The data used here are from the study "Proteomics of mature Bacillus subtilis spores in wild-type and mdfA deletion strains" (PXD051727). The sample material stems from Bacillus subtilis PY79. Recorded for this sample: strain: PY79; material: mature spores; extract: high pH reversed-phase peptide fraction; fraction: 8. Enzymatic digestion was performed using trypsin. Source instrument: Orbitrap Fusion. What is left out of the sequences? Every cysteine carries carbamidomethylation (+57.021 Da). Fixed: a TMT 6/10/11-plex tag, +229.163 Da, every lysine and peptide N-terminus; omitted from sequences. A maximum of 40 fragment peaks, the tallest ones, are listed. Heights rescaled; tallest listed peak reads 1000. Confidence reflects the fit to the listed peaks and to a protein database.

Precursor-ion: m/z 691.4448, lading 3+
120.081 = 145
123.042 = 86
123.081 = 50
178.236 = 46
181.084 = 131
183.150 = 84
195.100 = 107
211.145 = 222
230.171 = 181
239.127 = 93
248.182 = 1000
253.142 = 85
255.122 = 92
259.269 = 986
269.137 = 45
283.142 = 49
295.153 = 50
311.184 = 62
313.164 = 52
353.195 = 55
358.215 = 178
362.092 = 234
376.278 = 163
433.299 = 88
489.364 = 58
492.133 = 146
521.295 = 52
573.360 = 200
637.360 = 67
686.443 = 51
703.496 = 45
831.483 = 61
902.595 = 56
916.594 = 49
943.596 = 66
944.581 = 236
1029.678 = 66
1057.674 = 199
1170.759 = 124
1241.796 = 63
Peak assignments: tag ion = 230.17, y1 = 376.28, y2 = 489.36, y4 = 703.50, y6 = 902.60, a4 = 916.59, b4 = 944.58, a5 = 1029.68, b5 = 1057.67, b6 = 1170.76, b7 = 1241.80
Top candidate: DKLELIAQTLLK (0.99)
Modified residues: only the fixed ones
Theoretical neutral mass: 2071.3225 Da
Precursor error: -4.8 ppm
Bond coverage: 7 of 11
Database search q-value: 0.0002
Protein: ATP-dependent zinc metalloprotease FtsH (ftsH, P37476)
Location: 577-588